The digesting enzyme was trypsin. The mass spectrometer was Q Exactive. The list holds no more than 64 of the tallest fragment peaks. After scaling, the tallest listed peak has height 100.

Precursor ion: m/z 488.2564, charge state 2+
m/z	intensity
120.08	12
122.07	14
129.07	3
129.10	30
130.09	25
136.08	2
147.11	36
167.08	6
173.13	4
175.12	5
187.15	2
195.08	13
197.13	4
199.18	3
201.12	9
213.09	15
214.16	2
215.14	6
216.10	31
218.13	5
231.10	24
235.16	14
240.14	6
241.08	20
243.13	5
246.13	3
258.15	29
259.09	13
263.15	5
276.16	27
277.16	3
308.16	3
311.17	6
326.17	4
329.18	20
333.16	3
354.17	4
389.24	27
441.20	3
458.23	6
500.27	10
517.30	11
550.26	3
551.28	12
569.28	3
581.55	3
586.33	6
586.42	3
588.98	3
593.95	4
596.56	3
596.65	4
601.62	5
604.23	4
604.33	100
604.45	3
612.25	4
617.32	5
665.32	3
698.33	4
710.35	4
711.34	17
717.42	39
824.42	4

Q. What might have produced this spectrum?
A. EEISQIEK
Certainty: almost certain

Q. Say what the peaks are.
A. y5 at 604.33, y6 at 717.42, y1 at 147.11, internal SQ at 216.10, y1-H2O at 129.10, y2-H2O at 258.15, y2 at 276.16, y3 at 389.24, y1-NH3 at 130.09, a2 at 231.10, internal ISQ at 329.18, b2-H2O at 241.08, b2 at 259.09, y4 at 517.30, y4-NH3 at 500.27, internal IS at 201.12, y5-H2O at 586.33, internal EI-CO at 215.14, internal ISQ-H2O at 311.17, internal EISQ at 458.23, internal EI at 243.13, internal IS-CO at 173.13, b3-H2O at 354.17, b4-H2O at 441.20

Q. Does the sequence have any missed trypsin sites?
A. Missed sites: 0.

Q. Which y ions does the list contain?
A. y1, y2, y3, y4, y5 and y6.

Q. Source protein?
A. Glycine dehydrogenase (decarboxylating) 2, mitochondrial (GLDP2, O80988), residues 957 to 964 (not unique: other genes encoding it, 4).